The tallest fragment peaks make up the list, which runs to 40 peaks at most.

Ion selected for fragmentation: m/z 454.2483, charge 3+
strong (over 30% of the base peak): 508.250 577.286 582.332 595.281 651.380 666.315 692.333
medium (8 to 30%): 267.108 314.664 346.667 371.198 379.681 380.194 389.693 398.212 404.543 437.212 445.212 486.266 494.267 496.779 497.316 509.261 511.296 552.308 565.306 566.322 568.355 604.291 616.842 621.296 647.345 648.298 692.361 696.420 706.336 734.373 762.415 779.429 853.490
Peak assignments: {"267.108": "internal-EH", "380.194": "internal-LEH", "398.212": "y3+", "494.267": "y4-NH3+", "508.250": "b4+", "511.296": "y4+", "565.306": "y5-NH3+", "582.332": "y5+", "595.281": "b5+", "616.842": "y11++", "648.298": "b6-H2O+", "666.315": "b6+", "853.490": "y8+"}
Candidates, best first:
- [Carbamidomethyl]-ALEHSALAINHK (0.90)
PTMs: carbamidomethylation on the N-terminus
Formula: C59H97N19O18
Monoisotopic mass: 1359.7259 Da
Explained intensity: 42%
Backbone bonds with an ion: 7 of 11
Residues the ladder does not order: L2-H4, N10-K12

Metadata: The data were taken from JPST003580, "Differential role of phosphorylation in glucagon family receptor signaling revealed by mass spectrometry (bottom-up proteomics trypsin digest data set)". The sample was taken from Homo sapiens. Experimental condition: strain: FreeStyle 293-F; material: cells; treatment: glucagon (1-29); dose: 1 µM; time: 10 min. The digest was prepared with trypsin.